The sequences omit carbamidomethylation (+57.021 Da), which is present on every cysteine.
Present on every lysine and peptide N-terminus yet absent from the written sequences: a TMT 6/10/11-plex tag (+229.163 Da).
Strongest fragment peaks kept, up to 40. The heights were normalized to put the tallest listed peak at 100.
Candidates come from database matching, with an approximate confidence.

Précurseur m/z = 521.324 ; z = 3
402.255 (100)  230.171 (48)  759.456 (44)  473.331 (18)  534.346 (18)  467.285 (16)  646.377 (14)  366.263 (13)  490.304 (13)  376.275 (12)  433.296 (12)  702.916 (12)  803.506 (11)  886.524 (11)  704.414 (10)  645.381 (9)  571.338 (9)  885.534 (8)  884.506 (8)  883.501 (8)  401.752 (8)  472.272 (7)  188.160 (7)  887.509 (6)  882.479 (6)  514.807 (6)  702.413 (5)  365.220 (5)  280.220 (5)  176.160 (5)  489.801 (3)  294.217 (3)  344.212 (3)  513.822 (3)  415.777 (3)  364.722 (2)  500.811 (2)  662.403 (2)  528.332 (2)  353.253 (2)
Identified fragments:
mz,ion
376.275,y1
433.296,y2
534.346,y3
662.403,y4
759.456,y5
294.217,b1++
803.506,b3
402.255,b3++
514.807,b5++
645.381,y4-NH3
230.171,whole tag
Plausible peptides: {"KTDPQTGK": "99%"}
PTMs: only the fixed ones
Elemental formula: C60[13C]12H123N14[15N]3O20
Explained intensity: 55%
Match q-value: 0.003
Organism: Homo sapiens

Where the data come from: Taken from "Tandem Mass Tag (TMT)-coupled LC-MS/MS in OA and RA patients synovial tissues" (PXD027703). The sample was obtained from Homo sapiens. Experimental condition: run type: fraction series; material: synovial tissue; mixed groups: rheumatoid arthritis pools and osteoarthritis pools; extract: high pH reversed-phase peptide fraction. For digestion, trypsin was used. The spectra come from Q Exactive, and fragmentation was by HCD.